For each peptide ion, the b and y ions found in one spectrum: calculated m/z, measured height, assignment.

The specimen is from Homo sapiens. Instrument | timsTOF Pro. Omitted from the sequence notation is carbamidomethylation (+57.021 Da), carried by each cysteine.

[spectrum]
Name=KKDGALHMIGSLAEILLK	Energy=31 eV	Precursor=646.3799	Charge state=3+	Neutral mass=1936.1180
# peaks
  257.197/97 (b2)
  260.197/362 (y2)
  372.224/716 (b3)
  375.716/893 (b7++)
  441.237/884 (b8++)
  472.295/310 (y9++)
  486.365/371 (y4)
  497.779/919 (b9++)
  526.289/999 (b10++)
  569.805/513 (b11++)
  594.357/97 (y11++)
  613.367/796 (b6)
  615.408/416 (y5)
  626.348/760 (b12++)
  661.866/601 (b13++)
  662.886/354 (y12++)
  686.445/460 (y6)
  726.387/469 (b14++)
  750.426/451 (b7)
  782.929/300 (b15++)
  799.529/265 (y7)
  839.471/813 (b16++)
  840.971/203 (y16++)
  886.561/221 (y8)
  943.582/707 (y9)
  1056.666/530 (y10)
  1187.707/195 (y11)

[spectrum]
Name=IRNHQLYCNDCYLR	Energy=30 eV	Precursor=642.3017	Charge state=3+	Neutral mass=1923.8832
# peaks
  325.180/542 (b5++)
  381.722/999 (b6++)
  521.294/379 (b4)
  611.297/250 (y4)
  649.353/95 (b5)
  726.324/568 (y5)
  762.437/103 (b6)
  840.367/344 (y6)
  925.500/233 (b7)
  1276.545/233 (y9)

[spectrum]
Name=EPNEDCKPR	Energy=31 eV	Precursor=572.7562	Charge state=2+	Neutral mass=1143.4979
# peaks
  272.172/225 (y2)
  400.267/165 (y3)
  560.297/245 (y4)
  585.215/364 (b5)
  675.324/999 (y5)
  804.367/324 (y6)
  918.410/410 (y7)